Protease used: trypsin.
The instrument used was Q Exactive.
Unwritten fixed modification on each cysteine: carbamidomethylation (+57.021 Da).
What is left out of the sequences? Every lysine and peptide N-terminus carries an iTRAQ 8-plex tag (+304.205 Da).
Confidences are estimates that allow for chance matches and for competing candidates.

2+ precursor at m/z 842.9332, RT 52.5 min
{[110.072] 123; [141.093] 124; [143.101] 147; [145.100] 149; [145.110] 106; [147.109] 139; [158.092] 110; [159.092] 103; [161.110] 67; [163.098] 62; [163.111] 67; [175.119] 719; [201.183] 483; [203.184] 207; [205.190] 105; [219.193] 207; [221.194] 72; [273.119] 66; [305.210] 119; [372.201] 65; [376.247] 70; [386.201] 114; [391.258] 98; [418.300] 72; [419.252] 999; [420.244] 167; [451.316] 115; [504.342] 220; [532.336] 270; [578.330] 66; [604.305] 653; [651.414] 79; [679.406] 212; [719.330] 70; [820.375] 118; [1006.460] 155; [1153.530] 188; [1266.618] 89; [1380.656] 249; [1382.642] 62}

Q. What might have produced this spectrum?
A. NIFWTDSNLDR, firm

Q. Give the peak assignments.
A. b1 419.252, y1 175.119, y5 604.305, b2 532.336, a2 504.342, b3 679.406, y9 1153.530, y8 1006.460, cleaved tag 305.210, y7 820.375, y3-NH3 386.201, y1-NH3 158.092, W immonium 159.092, a1 391.258, y10 1266.618, a3 651.414, y6 719.330, y2-NH3 273.119

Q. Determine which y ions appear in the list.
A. y1, y5, y6, y7, y8, y9 and y10.